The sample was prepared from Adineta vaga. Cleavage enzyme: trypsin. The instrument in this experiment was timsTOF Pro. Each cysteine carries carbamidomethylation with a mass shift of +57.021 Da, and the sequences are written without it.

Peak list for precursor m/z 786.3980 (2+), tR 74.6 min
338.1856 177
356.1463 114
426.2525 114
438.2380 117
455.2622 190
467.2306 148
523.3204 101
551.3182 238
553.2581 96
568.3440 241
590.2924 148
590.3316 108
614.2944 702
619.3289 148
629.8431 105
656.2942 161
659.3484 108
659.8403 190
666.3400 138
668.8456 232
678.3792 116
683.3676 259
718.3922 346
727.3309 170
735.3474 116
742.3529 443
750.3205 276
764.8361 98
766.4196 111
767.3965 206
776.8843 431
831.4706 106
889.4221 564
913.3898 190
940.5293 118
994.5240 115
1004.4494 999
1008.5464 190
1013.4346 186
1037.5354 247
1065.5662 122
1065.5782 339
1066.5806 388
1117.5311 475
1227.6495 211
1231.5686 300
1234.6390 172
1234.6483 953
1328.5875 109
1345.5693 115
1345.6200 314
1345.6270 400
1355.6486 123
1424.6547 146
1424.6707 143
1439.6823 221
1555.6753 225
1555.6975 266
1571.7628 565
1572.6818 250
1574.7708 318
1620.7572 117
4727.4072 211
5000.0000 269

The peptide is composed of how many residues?
The peptide has 12 residues.

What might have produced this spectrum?
  LLNNLDFQFEYR	99%

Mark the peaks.
1004.4494 -> y7 | 614.2944 -> y4 | 889.4221 -> y6 | 1117.5311 -> y8 | 742.3529 -> y5 | 1345.6200 -> y10 | 1231.5686 -> y9 | 683.3676 -> b6 | 568.3440 -> b5 | 551.3182 -> b5-NH3 | 455.2622 -> b4 | 338.1856 -> y2 | 467.2306 -> y3 | 438.2380 -> b4-NH3 | 1328.5875 -> y10-NH3

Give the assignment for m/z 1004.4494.
Ion y7 is the peak at m/z 1004.4494: the last 7 residues (DFQFEYR), charge 1+.

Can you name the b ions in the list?
b4, b5 and b6.

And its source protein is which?
Uncharacterized protein (EDS130_LOCUS20778, A0A814Q7G4, Adineta ricciae), residues 259 to 270 (not unique: other genes encoding it, 1).